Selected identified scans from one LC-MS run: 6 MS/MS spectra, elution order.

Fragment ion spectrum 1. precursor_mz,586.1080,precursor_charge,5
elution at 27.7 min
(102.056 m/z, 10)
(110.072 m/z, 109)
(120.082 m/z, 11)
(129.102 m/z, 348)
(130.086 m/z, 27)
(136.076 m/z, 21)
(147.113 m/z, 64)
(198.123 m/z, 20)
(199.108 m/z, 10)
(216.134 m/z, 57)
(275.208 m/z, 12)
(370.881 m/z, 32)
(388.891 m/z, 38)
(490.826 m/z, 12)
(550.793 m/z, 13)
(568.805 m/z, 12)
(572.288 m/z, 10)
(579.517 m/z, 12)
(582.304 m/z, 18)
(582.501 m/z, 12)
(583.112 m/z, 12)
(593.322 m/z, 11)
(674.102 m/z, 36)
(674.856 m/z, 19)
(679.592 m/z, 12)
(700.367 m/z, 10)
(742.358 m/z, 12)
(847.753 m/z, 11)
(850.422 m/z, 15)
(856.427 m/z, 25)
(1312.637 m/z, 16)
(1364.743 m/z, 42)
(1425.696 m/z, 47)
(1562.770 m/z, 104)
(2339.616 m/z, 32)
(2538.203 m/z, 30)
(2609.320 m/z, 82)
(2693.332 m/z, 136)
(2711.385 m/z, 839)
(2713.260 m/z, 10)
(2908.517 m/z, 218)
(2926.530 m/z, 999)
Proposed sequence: SKTSNRPLMVIHHLDEC(cam)PHSQALKK
Est. probability: 90%
Could also be: none
Precursor mass error: -1.0 ppm
Cleavages seen: 6 of 24
Interpreted peaks: {"102.056": "imm. E", "110.072": "imm. H", "129.102": "y1-18", "130.086": "y1-17", "147.113": "y1", "198.123": "b2-18", "199.108": "b2-17", "216.134": "b2", "275.208": "y2", "582.501": "prec-18^5+", "850.422": "y14^2+", "1312.637": "y11", "1364.743": "b12", "1562.770": "y13", "2711.385": "y23", "2926.530": "prec"}

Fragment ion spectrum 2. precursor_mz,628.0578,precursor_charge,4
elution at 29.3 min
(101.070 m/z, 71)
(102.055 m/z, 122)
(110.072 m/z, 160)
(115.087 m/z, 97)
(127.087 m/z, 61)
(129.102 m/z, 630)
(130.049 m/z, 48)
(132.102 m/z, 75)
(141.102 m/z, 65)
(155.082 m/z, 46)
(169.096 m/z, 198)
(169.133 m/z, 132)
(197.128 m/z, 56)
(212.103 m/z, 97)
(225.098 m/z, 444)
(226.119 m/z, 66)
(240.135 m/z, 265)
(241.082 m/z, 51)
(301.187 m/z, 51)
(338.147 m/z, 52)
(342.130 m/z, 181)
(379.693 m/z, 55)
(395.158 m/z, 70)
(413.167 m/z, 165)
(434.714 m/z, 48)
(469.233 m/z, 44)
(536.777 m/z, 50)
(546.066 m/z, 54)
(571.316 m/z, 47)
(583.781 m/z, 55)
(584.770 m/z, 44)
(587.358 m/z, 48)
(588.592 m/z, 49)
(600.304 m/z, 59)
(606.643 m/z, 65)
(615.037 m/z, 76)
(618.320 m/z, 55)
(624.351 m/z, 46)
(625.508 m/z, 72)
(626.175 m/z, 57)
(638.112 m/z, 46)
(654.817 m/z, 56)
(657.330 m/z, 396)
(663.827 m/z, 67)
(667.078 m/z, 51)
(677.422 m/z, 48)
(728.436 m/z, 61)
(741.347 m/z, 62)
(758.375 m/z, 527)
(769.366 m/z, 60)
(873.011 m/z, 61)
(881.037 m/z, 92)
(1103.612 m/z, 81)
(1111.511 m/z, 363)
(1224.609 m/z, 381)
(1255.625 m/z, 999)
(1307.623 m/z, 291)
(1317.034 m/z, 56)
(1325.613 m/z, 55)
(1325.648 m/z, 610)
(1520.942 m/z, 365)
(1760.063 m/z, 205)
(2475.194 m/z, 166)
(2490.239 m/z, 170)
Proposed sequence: SHTSEDARLNITPNSGATGNNAGPK
Est. probability: 90%
Could also be: none
Precursor mass error: +2.7 ppm
Cleavages seen: 9 of 24
Interpreted peaks: {"102.055": "imm. E", "110.072": "imm. H", "129.102": "y1-18", "225.098": "b2", "226.119": "internal AGP", "301.187": "y3", "379.693": "y8^2+", "434.714": "y10-18^2+", "469.233": "y5-17", "583.781": "y13-18^2+", "600.304": "y6", "618.320": "y19^3+", "654.817": "b12-17^2+", "657.330": "y7", "741.347": "y8-17", "758.375": "y8", "1111.511": "b10", "1224.609": "b11", "1307.623": "b12-18", "1325.648": "b12"}

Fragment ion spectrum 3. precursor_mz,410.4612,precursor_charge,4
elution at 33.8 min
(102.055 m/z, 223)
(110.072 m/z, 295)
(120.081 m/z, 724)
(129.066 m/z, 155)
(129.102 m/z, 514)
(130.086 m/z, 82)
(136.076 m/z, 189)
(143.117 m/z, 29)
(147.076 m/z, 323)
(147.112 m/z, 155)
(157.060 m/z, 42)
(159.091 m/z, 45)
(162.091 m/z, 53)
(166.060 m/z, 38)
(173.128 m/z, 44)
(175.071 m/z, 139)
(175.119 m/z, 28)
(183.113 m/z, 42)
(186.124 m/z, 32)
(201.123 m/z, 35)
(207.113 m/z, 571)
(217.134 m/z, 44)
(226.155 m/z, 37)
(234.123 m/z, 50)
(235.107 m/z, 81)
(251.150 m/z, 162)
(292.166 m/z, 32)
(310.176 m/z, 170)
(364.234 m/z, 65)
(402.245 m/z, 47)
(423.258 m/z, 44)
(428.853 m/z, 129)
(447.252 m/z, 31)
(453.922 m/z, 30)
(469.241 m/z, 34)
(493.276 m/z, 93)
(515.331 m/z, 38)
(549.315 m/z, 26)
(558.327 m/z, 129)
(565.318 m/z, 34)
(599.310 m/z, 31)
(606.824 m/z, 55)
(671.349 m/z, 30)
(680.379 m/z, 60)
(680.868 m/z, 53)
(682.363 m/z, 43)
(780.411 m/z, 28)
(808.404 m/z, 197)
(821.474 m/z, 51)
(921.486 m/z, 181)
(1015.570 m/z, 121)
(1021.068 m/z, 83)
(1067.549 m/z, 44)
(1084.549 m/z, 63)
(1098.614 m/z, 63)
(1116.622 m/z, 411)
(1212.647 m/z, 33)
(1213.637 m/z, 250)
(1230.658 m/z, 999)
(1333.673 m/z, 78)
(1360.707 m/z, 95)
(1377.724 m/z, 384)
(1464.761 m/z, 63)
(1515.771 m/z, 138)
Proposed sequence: SSSFNTGRIEHLYK
Est. probability: 99%
Could also be: none
Precursor mass error: -0.3 ppm
Cleavages seen: 8 of 13
Interpreted peaks: {"102.055": "imm. E", "110.072": "imm. H", "120.081": "imm. F", "129.102": "y1-18", "130.086": "y1-17", "136.076": "imm. Y", "147.076": "a2", "147.112": "y1", "157.060": "b2-18", "175.071": "b2", "207.113": "internal SF-28", "235.107": "internal SF", "251.150": "internal HL", "292.166": "y2-18", "310.176": "y2", "423.258": "y3", "493.276": "internal IEHL", "606.824": "y10-18^2+", "671.349": "y5-18", "1015.570": "y8", "1098.614": "y9-18", "1116.622": "y9", "1212.647": "y10-18", "1213.637": "y10-17", "1230.658": "y10", "1360.707": "y11-17", "1377.724": "y11", "1464.761": "y12"}

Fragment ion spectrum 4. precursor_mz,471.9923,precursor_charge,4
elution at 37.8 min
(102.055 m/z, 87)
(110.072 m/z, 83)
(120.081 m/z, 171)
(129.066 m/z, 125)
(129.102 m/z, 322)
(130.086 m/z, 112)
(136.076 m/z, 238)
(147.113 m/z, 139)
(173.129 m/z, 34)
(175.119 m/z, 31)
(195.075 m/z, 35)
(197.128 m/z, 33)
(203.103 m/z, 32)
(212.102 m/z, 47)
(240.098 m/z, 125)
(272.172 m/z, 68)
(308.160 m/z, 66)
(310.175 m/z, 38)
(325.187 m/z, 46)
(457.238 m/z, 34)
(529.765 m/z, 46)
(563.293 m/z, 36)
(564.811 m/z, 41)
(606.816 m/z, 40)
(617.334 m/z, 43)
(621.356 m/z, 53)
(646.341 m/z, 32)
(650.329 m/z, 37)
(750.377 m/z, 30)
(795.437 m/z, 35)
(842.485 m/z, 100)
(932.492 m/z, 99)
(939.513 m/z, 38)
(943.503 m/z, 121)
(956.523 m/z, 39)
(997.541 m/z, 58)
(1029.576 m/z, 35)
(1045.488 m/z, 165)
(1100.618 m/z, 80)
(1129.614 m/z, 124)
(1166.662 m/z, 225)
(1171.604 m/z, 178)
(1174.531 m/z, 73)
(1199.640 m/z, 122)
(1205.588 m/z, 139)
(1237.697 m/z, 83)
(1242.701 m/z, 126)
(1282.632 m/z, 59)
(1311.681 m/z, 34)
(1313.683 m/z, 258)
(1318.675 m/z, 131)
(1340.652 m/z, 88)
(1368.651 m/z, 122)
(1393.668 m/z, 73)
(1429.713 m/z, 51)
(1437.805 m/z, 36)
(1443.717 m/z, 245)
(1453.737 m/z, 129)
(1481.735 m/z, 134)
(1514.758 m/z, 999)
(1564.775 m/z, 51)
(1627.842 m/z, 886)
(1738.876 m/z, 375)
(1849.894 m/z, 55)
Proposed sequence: EQLARLEERSSEFYK
Est. probability: 99%
Could also be: none
Precursor mass error: +1.2 ppm
Cleavages seen: 10 of 14
Interpreted peaks: {"102.055": "a1", "120.081": "imm. F", "129.102": "y1-18", "130.086": "y1-17", "136.076": "imm. Y", "147.113": "y1", "240.098": "b2-18", "310.175": "y2", "457.238": "y3", "606.816": "b10^2+", "650.329": "b11^2+", "1045.488": "y8", "1174.531": "y9", "1282.632": "b11-17", "1443.717": "y11", "1514.758": "y12", "1627.842": "y13", "1738.876": "y14-17"}

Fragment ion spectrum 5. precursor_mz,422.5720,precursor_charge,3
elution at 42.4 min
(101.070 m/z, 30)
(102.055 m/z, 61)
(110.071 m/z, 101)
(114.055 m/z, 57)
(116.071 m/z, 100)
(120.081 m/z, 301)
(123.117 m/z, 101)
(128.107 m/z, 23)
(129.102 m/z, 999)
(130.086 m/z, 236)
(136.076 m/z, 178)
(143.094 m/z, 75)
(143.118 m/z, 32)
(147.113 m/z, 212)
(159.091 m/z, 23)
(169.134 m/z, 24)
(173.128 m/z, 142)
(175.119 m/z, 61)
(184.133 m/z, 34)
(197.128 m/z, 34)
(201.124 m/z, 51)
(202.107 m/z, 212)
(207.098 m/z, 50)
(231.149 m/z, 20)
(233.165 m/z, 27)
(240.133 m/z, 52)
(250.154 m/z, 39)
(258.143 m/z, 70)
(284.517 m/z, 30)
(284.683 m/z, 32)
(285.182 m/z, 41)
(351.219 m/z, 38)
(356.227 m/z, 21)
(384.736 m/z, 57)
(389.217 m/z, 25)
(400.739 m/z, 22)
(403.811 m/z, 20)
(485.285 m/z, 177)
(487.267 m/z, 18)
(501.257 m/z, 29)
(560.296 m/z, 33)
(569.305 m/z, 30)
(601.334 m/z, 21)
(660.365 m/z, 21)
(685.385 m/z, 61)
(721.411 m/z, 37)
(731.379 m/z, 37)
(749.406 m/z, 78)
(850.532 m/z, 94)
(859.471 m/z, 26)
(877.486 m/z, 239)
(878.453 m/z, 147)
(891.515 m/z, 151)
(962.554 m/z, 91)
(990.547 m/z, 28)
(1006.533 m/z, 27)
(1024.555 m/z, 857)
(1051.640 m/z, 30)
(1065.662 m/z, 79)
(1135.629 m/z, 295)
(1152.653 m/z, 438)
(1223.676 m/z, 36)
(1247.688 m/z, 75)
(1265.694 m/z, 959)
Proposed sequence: (ac)-AKFIRNFAEK
Est. probability: 95%
Could also be: none
Precursor mass error: +1.1 ppm
Cleavages seen: 5 of 9
Interpreted peaks: {"102.055": "imm. E", "114.055": "b1", "120.081": "imm. F", "129.102": "y1-18", "130.086": "y1-17", "147.113": "y1", "258.143": "y2-18", "389.217": "b3", "487.267": "b8-17^2+", "560.296": "b9^2+", "859.471": "y7-18", "877.486": "y7", "962.554": "a8", "990.547": "b8", "1006.533": "y8-18", "1024.555": "y8", "1135.629": "y9-17", "1152.653": "y9", "1265.694": "prec"}

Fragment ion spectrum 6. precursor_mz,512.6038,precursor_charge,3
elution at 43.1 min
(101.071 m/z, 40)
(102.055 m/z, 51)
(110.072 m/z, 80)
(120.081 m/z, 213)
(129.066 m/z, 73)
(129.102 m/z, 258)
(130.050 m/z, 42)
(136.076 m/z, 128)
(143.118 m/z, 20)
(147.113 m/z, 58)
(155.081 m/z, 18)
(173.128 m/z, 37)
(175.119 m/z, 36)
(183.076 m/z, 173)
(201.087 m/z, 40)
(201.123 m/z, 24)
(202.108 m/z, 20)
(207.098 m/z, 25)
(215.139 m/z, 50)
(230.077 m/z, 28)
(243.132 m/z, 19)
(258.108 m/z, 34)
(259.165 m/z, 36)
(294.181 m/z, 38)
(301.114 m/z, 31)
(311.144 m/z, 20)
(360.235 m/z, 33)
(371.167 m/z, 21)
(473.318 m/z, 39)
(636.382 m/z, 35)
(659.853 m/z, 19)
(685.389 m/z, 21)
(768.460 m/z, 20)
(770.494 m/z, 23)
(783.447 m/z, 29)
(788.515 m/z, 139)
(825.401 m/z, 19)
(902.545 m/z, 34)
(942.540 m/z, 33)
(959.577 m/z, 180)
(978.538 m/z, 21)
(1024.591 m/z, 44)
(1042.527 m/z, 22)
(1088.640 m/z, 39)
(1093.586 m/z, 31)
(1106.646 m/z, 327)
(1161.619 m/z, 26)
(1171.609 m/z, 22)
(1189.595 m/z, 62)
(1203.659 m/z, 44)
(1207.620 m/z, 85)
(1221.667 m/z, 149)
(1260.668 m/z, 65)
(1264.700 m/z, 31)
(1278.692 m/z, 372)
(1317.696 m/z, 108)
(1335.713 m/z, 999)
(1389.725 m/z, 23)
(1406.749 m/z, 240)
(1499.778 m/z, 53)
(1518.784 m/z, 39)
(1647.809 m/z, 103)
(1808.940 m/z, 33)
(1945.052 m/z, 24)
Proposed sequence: (ac)-SAGGDFGNPLRKFK
Est. probability: 99%
Could also be: none
Precursor mass error: +0.2 ppm
Cleavages seen: 9 of 13
Interpreted peaks: {"101.071": "internal AG-28", "102.055": "a1", "120.081": "imm. F", "129.066": "internal AG", "129.102": "y1-18", "130.050": "b1", "147.113": "y1", "183.076": "b2-18", "201.087": "b2", "230.077": "internal GGD", "258.108": "b3", "294.181": "y2", "301.114": "internal AGGD", "659.853": "y12-17^2+", "788.515": "y6", "959.577": "y8", "1106.646": "y9", "1203.659": "y10-18", "1221.667": "y10", "1278.692": "y11", "1317.696": "y12-18", "1335.713": "y12", "1389.725": "y13-17", "1406.749": "y13"}

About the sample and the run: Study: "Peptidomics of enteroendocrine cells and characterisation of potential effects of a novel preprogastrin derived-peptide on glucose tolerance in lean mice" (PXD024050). Sample organism: Mus musculus. The peptides come from proteins digested with trypsin. Instrument of acquisition: Q Exactive.